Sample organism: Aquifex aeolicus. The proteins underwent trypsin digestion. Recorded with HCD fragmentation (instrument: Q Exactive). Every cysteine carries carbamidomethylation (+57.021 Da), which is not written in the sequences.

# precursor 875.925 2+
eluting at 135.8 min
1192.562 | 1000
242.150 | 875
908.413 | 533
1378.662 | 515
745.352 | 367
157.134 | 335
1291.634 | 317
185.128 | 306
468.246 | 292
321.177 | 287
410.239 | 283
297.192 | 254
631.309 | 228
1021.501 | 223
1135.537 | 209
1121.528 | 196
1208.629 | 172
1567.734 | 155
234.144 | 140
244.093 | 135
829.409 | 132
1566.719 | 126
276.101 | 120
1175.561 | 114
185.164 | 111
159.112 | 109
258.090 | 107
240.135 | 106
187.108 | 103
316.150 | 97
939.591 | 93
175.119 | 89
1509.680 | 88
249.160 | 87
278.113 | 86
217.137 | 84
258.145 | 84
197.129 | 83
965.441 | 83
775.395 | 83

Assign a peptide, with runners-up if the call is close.
ALGMSVGNLYNYFSSK
How sure: 99%

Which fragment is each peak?
y2 at 234.144, y3 at 321.177, y4 at 468.246, y5 at 631.309, y6 at 745.352, y7 at 908.413, y8 at 1021.501, y9 at 1135.537, y10 at 1192.562, y11 at 1291.634, y12 at 1378.662, y14 at 1566.719, b2 at 185.128, b3 at 242.150, a2 at 157.134, SV-CO internal at 159.112, SV internal at 187.108, GMS-H2O internal at 258.090, GMS internal at 276.101, YN internal at 278.113, y14 iso1 at 1567.734

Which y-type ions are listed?
y2, y3, y4, y5, y6, y7, y8, y9, y10, y11, y12 and y14.

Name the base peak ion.
Peak at m/z 1192.562, assigned y10: the last 10 residues (GNLYNYFSSK), charge 1+.

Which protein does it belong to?
HTH tetR-type domain-containing protein (aq_321, O66658), residues 39 to 54.